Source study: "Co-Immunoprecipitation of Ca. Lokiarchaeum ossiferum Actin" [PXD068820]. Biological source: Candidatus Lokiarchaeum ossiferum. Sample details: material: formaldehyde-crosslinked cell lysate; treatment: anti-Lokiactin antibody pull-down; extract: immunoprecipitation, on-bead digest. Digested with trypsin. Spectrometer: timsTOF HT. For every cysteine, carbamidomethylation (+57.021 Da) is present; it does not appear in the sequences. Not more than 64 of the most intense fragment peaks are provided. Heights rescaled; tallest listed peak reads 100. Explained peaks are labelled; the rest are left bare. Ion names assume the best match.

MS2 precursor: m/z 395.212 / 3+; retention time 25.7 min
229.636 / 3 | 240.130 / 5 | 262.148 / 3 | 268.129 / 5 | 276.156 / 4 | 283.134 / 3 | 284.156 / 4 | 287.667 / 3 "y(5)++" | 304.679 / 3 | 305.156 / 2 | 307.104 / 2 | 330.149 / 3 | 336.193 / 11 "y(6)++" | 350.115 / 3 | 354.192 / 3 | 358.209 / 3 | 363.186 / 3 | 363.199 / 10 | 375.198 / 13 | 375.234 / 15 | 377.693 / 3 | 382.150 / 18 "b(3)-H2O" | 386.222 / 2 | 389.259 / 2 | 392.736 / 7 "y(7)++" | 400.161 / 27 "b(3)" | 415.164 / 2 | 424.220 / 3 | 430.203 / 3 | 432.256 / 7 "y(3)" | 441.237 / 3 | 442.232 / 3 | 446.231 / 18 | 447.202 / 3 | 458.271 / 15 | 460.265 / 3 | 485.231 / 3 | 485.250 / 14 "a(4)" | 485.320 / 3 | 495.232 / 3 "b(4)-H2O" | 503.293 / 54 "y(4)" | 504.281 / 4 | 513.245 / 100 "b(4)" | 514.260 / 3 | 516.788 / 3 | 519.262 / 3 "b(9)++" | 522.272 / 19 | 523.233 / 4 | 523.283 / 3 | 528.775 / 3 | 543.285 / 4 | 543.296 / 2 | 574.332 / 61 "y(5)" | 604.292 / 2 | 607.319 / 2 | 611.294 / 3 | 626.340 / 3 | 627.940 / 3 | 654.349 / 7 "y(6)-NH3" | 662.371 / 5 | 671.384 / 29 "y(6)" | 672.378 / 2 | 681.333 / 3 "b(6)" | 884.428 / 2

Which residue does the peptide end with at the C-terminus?
The residue is lysine (K).

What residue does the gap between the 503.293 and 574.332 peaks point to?
A residue mass of 71.037, that of alanine (A), matches the observed gap of 71.039.

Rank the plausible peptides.
HFDLPAAERK, 99%

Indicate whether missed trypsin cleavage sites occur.
Count: 1. Location: after R9.

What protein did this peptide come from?
Branched-chain-amino-acid transaminase (NEF87_001447, A0ABY6HQJ4), residues 269 to 278.

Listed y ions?
y3, y4, y5, y6 and y7.

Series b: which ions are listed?
b3, b4, b6 and b9.